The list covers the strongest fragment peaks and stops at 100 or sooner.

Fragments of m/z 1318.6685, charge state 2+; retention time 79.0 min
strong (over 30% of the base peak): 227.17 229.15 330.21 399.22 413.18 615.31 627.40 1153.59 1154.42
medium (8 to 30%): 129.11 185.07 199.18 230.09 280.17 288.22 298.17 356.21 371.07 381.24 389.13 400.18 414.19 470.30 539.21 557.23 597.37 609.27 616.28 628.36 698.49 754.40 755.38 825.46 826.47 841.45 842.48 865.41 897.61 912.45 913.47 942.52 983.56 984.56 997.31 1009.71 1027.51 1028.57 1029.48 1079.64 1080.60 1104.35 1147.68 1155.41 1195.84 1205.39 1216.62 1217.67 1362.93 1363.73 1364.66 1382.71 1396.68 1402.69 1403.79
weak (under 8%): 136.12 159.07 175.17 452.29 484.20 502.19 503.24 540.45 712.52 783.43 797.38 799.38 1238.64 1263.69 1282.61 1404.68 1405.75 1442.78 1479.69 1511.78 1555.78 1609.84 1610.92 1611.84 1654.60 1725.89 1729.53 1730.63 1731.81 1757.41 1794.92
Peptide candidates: {"LLESGDPEADPASEKLQASAPSLTPI": 0.99}
Formula: C114H186N28O43
Precursor mass error: -0.2 ppm
Matched intensity: 30%
Interpreted peaks: 199.18 is a2, 227.17 is b2, 229.15 is y2, 330.21 is y3, 356.21 is b3, 597.37 is b6-18, 615.31 is b6, 616.28 is b6 13C, 627.40 is y6, 698.49 is y7, 841.45 is b8, 912.45 is b9, 984.56 is y10, 1027.51 is b10, 1079.64 is y11-18, 1282.61 is b13, 1511.78 is a15

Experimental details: The sample was obtained from Mus musculus. Sample details: strain: TX1072 female embryonic stem cell line or derived clone; material: embryonic stem cell nuclear extract; extract: anti-FLAG immunoprecipitation, on-bead digest. The sample was digested using trypsin. MS instrument: Orbitrap Fusion | fragmentation: HCD. Low-resolution MS/MS; allow 0.5 m/z on fragment masses.